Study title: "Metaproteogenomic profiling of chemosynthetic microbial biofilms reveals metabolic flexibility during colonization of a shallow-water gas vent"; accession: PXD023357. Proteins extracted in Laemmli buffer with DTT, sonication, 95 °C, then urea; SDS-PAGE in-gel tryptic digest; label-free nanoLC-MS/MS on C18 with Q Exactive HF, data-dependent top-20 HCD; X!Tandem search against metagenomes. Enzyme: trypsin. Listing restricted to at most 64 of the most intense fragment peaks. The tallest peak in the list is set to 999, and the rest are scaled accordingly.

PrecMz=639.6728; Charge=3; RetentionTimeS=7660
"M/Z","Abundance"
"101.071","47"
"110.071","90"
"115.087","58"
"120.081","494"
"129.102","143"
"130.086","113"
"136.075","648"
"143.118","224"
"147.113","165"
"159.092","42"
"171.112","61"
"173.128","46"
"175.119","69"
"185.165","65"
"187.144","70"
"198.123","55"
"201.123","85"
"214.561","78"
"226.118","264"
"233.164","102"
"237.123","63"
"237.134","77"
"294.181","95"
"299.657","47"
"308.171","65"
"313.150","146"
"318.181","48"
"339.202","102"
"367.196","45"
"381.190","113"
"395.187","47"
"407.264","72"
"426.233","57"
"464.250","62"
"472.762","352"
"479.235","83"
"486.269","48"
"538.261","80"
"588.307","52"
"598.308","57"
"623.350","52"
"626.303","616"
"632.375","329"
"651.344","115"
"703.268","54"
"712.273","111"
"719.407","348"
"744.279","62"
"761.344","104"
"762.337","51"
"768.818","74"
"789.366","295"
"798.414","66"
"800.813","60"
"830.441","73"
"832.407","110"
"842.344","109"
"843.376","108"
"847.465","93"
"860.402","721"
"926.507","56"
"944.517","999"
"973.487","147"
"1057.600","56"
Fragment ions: y(1) (147.113), y(2) (294.181), y(3) (407.264), y(5) (632.375), y(6) (719.407), y(7) (847.465), y(8) (944.517), y(8)++ (472.762), y(9) (1057.600), b(2) (237.134), b(5) (479.235), b(6) (626.303), b(7) (789.366), b(7)++ (395.187), b(8) (860.402), b(9) (973.487), y(1)-H2O (129.102), y(1)-NH3 (130.086), y(7)-NH3 (830.441), y(8)-H2O (926.507), y(8)-NH3++ (464.250), b(8)-NH3 (843.376), a(6) (598.308), a(8) (832.407), int. PQ-CO (198.123), int. PQ (226.118), int. PQS (313.150), int. LPQ (339.202), int. LPQS (426.233), int. PQLF (486.269), int. PQSPQ (538.261), int. PQSPQL (651.344), immonium Q (101.071), immonium H (110.071), immonium F (120.081), immonium Y (136.075)
First choice: VHGGQFYALPQSPQLFK
Chance of being right: 0.99
Other candidates: none close
Modified residues: none; Molecular formula: C91H133N23O23; Mass error: +1.1 ppm; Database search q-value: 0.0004; Stretches of unproven order: V1-H2, G3-Q5, P13-Q14